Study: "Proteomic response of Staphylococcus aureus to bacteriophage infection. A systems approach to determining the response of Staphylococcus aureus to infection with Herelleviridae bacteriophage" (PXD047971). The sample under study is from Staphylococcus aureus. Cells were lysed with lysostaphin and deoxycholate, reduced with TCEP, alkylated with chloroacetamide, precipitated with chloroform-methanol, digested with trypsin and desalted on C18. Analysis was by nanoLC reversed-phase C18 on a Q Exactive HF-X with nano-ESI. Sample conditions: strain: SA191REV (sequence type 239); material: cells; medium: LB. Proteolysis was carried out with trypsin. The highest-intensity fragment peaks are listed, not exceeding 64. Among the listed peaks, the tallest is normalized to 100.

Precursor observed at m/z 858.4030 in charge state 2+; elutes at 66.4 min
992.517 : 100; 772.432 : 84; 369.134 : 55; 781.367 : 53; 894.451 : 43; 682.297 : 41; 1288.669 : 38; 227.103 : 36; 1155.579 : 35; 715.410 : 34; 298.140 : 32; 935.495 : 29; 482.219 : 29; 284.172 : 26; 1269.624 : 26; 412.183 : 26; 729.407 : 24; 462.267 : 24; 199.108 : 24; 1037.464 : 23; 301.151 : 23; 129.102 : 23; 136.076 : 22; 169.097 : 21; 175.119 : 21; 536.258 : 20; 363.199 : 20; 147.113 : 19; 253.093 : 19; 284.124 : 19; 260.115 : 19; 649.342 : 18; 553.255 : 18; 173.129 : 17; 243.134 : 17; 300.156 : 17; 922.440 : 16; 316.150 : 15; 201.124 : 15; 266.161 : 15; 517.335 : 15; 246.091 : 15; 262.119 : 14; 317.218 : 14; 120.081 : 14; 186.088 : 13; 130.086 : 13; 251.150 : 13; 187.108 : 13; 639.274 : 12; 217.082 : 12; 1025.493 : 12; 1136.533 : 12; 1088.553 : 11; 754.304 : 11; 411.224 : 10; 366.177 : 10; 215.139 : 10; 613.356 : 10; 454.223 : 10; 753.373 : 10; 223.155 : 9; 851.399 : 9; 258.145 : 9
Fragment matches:
136.076,immonium Y
169.097,b2-18
175.119,y1
187.108,b2
298.140,b3-18
316.150,b3
363.199,y3
462.267,y4
715.410,y7
772.432,y8
935.495,y9
992.517,y10
1155.579,y11
1269.624,y12
Match: VSEMNYGYGPGVVTSR, 0.99
Modified residues: none
Theoretical neutral mass: 1714.7985 Da
Mass error: -4.1 ppm
Share of listed intensity explained: 33%
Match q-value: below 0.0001
Taxon: Staphylococcus aureus
Precursor neutral mass: 1714.791 Da